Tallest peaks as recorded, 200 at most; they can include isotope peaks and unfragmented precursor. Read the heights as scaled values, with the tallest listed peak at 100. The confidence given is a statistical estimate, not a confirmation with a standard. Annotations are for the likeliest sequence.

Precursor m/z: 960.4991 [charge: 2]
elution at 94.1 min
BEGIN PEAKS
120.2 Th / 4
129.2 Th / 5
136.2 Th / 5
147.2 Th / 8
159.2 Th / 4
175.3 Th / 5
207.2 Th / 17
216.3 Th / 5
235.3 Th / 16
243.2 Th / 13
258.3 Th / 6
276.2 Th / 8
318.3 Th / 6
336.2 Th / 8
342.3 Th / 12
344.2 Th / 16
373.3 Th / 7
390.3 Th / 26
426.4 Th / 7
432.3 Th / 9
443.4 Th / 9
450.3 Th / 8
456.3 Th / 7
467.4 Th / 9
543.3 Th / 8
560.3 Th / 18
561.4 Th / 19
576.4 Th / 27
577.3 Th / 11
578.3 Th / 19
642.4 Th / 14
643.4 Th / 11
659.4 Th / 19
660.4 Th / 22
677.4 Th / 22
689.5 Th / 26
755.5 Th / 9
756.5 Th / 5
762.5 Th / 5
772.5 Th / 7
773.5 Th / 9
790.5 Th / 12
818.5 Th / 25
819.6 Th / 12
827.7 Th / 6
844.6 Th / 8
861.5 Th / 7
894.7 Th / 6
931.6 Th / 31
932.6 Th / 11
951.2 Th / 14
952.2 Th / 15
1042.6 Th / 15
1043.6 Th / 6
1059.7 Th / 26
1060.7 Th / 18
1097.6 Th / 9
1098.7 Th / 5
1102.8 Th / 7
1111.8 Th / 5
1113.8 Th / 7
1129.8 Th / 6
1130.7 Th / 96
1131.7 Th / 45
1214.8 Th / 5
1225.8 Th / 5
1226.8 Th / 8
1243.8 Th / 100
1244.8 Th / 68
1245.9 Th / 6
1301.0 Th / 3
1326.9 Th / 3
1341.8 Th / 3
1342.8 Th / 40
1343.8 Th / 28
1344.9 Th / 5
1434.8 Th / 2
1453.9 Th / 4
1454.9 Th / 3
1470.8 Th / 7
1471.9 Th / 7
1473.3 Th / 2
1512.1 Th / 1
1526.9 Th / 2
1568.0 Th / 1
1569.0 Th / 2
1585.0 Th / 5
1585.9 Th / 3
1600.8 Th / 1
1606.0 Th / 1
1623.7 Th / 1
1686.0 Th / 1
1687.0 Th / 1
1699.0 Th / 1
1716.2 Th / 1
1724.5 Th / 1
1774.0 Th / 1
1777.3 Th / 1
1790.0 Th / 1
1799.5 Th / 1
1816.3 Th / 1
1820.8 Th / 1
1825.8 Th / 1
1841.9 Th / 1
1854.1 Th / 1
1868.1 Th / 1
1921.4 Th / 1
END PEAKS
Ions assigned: 147.2 y1+ | 276.2 y2+ | 390.3 y3+ | 576.4 y4+ | 689.5 y5+ | 818.5 y6+ | 931.6 y7+ | 1059.7 y8+ | 1130.7 y9+ | 1243.8 y10+ | 1342.8 y11+ | 1470.8 y12+ | 1585.0 y13+ | 235.3 b2+ | 336.2 b3+ | 450.3 b4+ | 578.3 b5+ | 677.4 b6+ | 790.5 b7+ | 861.5 b8+ | 1102.8 b10+ | 1774.0 b15+ | 129.2 y1-H2O+ | 258.3 y2-H2O+ | 373.3 y3-NH3+ | 1042.6 y8-NH3+ | 1113.8 y9-NH3+ | 1225.8 y10-H2O+ | 1226.8 y10-NH3+ | 1453.9 y12-NH3+ | 1568.0 y13-NH3+ | 318.3 b3-H2O+ | 432.3 b4-H2O+ | 560.3 b5-H2O+ | 561.4 b5-NH3+ | 659.4 b6-H2O+ | 660.4 b6-NH3+ | 772.5 b7-H2O+ | 773.5 b7-NH3+ | 844.6 b8-NH3+ | 1214.8 b11-NH3+ | 1326.9 b12-H2O+ | 207.2 a2+ | 762.5 a7+ | 120.2 imm F | 159.2 imm W | 577.3 y4+ isotope | 819.6 y6+ isotope | 932.6 y7+ isotope | 1043.6 y8-NH3+ isotope | 1060.7 y8+ isotope | 1131.7 y9+ isotope | 1244.8 y10+ isotope | 1343.8 y11+ isotope | 1454.9 y12-NH3+ isotope | 1471.9 y12+ isotope | 1585.9 y13+ isotope
Best match: SFTNQVIAQLELWNEK, near certain
Mods: none
Molecular formula: C87H134N22O27
Error: +2.5 ppm
Backbone bonds with an ion: 14 of 15
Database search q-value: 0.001
Observed mass: 1918.984 Da

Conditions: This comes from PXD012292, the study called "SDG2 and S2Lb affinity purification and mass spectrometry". The sample is from Arabidopsis thaliana. Affinity purification-mass spectrometry was used to identify proteins interacting with the Arabidopsis histone H3K4 methyltransferase SDG2 and the COMPASS-like subunit S2Lb. Immunoprecipitates from myc-SDG2 and S2Lb-GFP expressing seedlings were compared with wild-type seedling controls across biological replicates. Conditions of this sample: material: seedlings; time: 10 days old. Protein cleavage by trypsin. What were the spectra measured on? Orbitrap Fusion. Fragment m/z values are accurate only to about 0.5.